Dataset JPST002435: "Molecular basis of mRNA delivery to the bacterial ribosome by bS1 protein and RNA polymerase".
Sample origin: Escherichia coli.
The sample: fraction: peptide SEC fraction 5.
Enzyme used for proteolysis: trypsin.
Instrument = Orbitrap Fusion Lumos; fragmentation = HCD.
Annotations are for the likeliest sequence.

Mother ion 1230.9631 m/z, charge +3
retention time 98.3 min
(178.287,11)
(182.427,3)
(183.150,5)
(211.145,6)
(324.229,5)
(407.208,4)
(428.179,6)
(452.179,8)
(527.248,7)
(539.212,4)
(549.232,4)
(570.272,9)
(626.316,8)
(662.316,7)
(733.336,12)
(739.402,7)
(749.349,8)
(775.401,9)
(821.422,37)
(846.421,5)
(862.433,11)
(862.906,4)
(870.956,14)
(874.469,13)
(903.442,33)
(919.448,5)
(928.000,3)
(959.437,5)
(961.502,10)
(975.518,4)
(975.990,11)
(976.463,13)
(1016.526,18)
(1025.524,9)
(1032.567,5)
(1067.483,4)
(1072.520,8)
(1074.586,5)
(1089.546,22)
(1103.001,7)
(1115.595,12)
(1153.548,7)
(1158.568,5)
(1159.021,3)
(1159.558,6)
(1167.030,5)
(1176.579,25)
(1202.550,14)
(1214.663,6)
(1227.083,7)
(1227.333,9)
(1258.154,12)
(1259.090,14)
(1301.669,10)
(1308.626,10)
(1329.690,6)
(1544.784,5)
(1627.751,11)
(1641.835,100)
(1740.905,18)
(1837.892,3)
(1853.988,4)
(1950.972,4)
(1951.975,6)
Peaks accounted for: 407.208: y3 +MTR, 570.272: y4 +Y, 733.336: y5 +Y, 846.421: y6 +L, 903.442: y7 +G, 1016.526: y8 +L, 1115.595: y9 +V, 1214.663: y10 +V, 1329.690: y11 +D, 1544.784: y13 +SQ, 1641.835: y14 +P, 821.422: y14++, 1740.905: y15 +V, 870.956: y15++, 1853.988: y16 +I, 1032.567: y18++ +PI, 1258.154: y23++, 1301.669: y24++ +S, 976.463: b9, 1089.546: b10 +L, 1176.579: b11 +S, 1627.751: b16, 1837.892: b18 +PI, 1950.972: b19 +I, 975.518: y17-NH3++, 959.437: b9-NH3, 1072.520: b10-NH3, 1158.568: b11-H2O, 1159.558: b11-NH3, 183.150: internal-PI-CO, 211.145: internal-PI, 324.229: internal-PII, 428.179: internal-PSQD, 452.179: internal-PAN[-17.0265]GE, 527.248: internal-PSQDV, 549.232: internal-PAN[-17.0265]GEP, 626.316: internal-PSQDVV, 1951.975: b19 isotope
Candidate: ALMMSTNNILSPAN[-17.0265]GEPIIVPSQDVVLGLYYMTR
Chance of being right: 70%
Runners-up: n/a